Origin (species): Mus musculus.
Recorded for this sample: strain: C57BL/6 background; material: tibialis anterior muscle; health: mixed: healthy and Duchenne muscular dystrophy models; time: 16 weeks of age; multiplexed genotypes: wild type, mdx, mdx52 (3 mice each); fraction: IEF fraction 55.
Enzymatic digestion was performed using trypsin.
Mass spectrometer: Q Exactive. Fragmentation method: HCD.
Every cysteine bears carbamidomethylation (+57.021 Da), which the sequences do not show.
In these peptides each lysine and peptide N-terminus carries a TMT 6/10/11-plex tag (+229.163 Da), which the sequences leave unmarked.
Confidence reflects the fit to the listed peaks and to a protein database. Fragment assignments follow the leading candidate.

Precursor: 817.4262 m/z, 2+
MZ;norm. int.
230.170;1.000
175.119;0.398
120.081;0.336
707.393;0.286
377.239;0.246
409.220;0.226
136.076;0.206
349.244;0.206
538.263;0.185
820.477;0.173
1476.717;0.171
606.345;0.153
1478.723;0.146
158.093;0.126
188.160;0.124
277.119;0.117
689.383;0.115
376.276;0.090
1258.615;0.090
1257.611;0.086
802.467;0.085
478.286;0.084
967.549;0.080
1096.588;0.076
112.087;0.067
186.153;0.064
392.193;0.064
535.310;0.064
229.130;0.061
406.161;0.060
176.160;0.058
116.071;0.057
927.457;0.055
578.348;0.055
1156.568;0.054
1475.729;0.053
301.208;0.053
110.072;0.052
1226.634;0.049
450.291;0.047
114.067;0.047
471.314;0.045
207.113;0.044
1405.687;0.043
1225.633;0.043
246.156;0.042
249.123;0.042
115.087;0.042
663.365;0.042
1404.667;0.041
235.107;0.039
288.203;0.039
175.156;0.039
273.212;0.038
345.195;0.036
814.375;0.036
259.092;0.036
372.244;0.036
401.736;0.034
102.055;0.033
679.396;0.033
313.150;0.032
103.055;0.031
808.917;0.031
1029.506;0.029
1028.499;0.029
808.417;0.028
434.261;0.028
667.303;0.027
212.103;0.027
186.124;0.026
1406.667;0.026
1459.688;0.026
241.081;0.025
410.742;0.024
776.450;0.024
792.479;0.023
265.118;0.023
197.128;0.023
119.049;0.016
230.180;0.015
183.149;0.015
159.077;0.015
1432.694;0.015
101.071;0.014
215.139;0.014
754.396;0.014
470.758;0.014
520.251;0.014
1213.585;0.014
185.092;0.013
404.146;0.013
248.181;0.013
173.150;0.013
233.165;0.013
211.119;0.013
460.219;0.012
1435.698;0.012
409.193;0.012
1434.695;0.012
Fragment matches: 102.055 [immonium E] | 112.087 [immonium R-NH3] | 120.081 [immonium F] | 136.076 [immonium Y] | 158.093 [y1-NH3] | 159.077 [int TG] | 175.119 [y1] | 197.128 [int TI-H2O] | 207.113 [int YA-CO] | 215.139 [int TI] | 229.130 [y2-NH3] | 230.170 [intact tag] | 235.107 [int YA] | 241.081 [int EE-H2O] | 246.156 [y2] | 249.123 [int FE-CO] | 259.092 [int EE] | 277.119 [int FE] | 349.244 [a1] | 377.239 [b1] | 392.193 [y3-NH3] | 406.161 [int FEE] | 409.220 [y3] | 450.291 [a2] | 478.286 [b2] | 520.251 [y4-H2O] | 535.310 [b3] | 538.263 [y4] | 578.348 [a4] | 606.345 [b4] | 667.303 [y5] | 679.396 [a5] | 689.383 [b5-H2O] | 707.393 [b5] | 792.479 [a6] | 802.467 [b6-H2O] | 808.417 [precursor-H2O 2+] | 808.917 [precursor-NH3 2+] | 814.375 [y6] | 820.477 [b6] | 927.457 [y7] | 967.549 [b7] | 1028.499 [y8] | 1029.506 [y8 M+1] | 1096.588 [b8] | 1156.568 [y10] | 1225.633 [b9] | 1226.634 [b9 M+1] | 1257.611 [y11] | 1258.615 [y11 M+1]
Candidates:
1. FTGATIFEEYAR: 99%
Modifications: only the fixed ones
Monoisotopic mass: 1632.8351 Da
Error: +1.7 ppm
Bond coverage: 11 of 11